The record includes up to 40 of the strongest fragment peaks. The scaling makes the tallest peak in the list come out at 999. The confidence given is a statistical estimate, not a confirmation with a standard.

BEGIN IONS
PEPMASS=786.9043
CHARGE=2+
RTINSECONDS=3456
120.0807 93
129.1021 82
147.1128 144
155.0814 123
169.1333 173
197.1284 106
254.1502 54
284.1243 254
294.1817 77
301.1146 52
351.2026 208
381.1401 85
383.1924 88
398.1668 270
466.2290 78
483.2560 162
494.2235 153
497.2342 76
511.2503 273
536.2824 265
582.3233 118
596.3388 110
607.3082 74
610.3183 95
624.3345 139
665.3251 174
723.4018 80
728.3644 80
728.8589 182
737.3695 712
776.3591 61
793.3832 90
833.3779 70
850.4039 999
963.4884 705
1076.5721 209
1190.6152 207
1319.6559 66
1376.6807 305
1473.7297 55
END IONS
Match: VPGENLLGQEGQGFK
Posterior probability: 99%
Could also be: none
Mods: none
Formula: C69H109N19O23
Monoisotopic mass: 1571.7944 Da
Intensity explained: 91%
Backbone bonds with an ion: 13 of 14
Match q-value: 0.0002
Neutral mass: 1571.794 Da
Labelled peaks: y(8) (850.4039) | y(14) 2+ (737.3695) | y(9) (963.4884) | y(13) (1376.6807) | int(PGENL) (511.2503) | int(PGEN) (398.1668) | y(5) (536.2824) | int(PGE) (284.1243) | y(10) (1076.5721) | y(3) (351.2026) | y(11) (1190.6152) | y(14)-NH3 2+ (728.8589) | y(6) (665.3251) | a(2) (169.1333) | y(1) (147.1128) | int(PGENLL) (624.3345) | int(PG) (155.0814) | a(6) (582.3233) | b(2) (197.1284) | b(6) (610.3183) | immonium F (120.0807) | y(7) (793.3832) | b(4) (383.1924) | y(1)-H2O (129.1021) | y(14)-H2O 2+ (728.3644) | b(7) (723.4018) | y(2) (294.1817) | b(5) (497.2342) | y(8)-NH3 (833.3779) | y(12) (1319.6559) | y(7)-NH3 (776.3591) | y(14) (1473.7297) | b(3) (254.1502) | int(GEN) (301.1146)

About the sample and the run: Peptides were produced with trypsin as the protease. The peptide ions were fragmented by HCD; the mass spectrometer was Orbitrap Exploris 480.